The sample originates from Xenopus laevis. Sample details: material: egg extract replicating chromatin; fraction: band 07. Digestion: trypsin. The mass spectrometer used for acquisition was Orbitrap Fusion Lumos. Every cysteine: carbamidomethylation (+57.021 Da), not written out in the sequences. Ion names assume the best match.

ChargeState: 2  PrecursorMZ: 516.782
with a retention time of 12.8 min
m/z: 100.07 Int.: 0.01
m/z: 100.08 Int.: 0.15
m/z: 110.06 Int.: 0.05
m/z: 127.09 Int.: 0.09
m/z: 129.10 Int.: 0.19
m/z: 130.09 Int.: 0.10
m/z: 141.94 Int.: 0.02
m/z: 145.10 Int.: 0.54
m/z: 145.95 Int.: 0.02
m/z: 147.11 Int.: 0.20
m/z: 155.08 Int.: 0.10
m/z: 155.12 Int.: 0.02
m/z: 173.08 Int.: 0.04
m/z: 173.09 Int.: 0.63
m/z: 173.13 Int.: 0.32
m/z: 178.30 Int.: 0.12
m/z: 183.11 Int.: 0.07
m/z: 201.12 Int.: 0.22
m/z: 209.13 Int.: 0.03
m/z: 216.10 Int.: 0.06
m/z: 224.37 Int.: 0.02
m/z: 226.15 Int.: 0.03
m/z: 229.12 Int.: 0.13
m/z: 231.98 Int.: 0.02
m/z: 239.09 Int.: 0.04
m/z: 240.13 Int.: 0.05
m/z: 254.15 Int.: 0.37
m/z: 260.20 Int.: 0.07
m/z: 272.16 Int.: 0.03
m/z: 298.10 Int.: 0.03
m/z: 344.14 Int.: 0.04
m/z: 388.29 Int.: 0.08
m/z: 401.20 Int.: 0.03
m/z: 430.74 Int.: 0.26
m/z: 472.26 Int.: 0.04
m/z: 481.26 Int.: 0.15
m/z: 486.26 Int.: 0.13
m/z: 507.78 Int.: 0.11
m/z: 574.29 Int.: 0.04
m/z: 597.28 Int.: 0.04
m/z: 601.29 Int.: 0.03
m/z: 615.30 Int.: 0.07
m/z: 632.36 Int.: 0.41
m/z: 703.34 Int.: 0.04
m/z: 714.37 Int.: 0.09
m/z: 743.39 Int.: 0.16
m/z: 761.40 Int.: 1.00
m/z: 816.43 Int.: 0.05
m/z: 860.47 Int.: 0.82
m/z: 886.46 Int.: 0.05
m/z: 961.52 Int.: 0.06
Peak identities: 147.11 y1, 260.20 y2, 388.29 y3, 632.36 y5, 761.40 y6, 860.47 y7, 430.74 y7²⁺, 961.52 y8, 481.26 y8²⁺, 173.09 b2, 272.16 b3, 401.20 b4, 886.46 b8, 129.10 y1-H2O, 130.09 y1-NH3, 743.39 y6-H2O, 472.26 y8-H2O²⁺, 155.08 b2-H2O, 254.15 b3-H2O, 145.10 a2, 507.78 parent-H2O²⁺, 173.13 TV-CO internal, 183.11 TV-H2O internal, 201.12 TV internal, 229.12 VE internal, 344.14 VED internal, 486.26 DEKL internal
Proposed peptide: ATVEDEKLK
Reliability: confident
Modifications: none
Monoisotopic mass: 1031.5499 Da
Bond coverage: 7 of 8
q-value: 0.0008
Observed mass: 1031.549 Da
Order not shown by the fragments: D5-E6